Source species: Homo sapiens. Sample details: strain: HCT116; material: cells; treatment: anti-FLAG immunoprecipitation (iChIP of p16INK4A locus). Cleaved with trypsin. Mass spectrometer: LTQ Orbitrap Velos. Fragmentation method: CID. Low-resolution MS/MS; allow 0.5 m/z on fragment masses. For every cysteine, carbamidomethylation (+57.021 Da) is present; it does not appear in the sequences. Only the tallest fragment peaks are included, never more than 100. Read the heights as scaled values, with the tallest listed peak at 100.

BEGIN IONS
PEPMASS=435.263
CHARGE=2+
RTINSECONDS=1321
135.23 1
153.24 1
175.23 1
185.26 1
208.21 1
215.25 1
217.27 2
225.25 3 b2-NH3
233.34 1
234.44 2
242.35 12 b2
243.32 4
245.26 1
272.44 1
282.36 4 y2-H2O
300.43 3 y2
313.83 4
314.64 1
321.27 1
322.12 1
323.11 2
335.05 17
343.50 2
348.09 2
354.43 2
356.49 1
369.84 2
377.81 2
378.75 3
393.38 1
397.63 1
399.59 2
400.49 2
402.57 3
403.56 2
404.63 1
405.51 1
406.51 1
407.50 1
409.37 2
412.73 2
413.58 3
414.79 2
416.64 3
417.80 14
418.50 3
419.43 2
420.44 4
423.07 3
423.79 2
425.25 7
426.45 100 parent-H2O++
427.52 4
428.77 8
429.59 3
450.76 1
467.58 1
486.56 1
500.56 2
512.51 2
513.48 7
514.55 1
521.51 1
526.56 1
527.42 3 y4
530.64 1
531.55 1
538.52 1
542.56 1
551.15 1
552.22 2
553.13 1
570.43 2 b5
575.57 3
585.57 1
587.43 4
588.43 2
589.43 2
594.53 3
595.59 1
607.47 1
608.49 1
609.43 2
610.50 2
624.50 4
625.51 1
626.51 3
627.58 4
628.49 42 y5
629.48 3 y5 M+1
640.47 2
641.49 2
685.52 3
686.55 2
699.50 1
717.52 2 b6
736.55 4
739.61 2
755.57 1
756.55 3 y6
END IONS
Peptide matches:
#1 LQTQVFK[Label:13C(6)] - almost certain
Formula: C34[13C]6H66N10O11 | Theoretical neutral mass: 868.5114 Da | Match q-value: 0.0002 | From protein: Small ribosomal subunit protein uS4 (RPS9, P46781) | Neutral mass: 868.511 Da | Order not shown by the fragments: Q4-V5